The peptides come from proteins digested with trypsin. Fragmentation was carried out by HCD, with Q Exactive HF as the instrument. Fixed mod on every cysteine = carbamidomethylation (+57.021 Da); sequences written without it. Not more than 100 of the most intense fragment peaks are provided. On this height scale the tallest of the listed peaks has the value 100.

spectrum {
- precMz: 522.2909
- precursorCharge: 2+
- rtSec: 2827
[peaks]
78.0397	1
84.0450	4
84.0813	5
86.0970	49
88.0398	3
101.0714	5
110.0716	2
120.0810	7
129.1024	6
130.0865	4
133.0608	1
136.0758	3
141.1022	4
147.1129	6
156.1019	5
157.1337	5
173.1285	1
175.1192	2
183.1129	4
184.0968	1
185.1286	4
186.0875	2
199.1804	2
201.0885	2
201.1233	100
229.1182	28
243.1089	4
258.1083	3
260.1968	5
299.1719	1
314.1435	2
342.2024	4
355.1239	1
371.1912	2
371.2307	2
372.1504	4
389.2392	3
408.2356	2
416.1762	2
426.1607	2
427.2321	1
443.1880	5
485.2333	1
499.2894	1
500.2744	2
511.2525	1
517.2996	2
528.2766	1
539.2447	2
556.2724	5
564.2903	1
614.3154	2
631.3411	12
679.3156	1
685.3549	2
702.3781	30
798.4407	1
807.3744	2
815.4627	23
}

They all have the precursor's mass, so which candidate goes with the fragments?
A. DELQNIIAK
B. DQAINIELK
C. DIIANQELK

C.

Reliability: near certain
Peaks accounted for: [(201.1233, "a_2"), (86.0970, "imm(L/I)"), (702.3781, "y_6"), (229.1182, "b_2"), (815.4627, "y_7"), (631.3411, "y_5"), (147.1129, "y_1"), (129.1024, "y_1-H2O"), (443.1880, "internal ANQE"), (157.1337, "internal IA-CO"), (101.0714, "imm(Q)"), (84.0813, "imm(K-NH3)"), (260.1968, "y_2"), (185.1286, "internal IA"), (130.0865, "y_1-NH3"), (84.0450, "imm(E-H2O)"), (342.2024, "b_3"), (243.1089, "internal NQ"), (372.1504, "internal NQE"), (258.1083, "internal QE"), (389.2392, "y_3"), (88.0398, "a_1"), (517.2996, "y_4"), (371.2307, "y_3-H2O"), (314.1435, "internal ANQ"), (500.2744, "y_4-NH3"), (614.3154, "y_5-NH3"), (685.3549, "y_6-NH3"), (371.1912, "internal QEL"), (408.2356, "y_7++"), (186.0875, "internal AN"), (798.4407, "y_7-NH3"), (299.1719, "internal IAN"), (427.2321, "internal IANQ"), (499.2894, "y_4-H2O"), (485.2333, "internal NQEL")]
Likely interfering peptide: ASQEIVQGADNQFR (3+, m/z 521.59): y_1 175.1192, b_4 416.1762, y_4 564.2903, y_5 679.3156, y_7 807.3744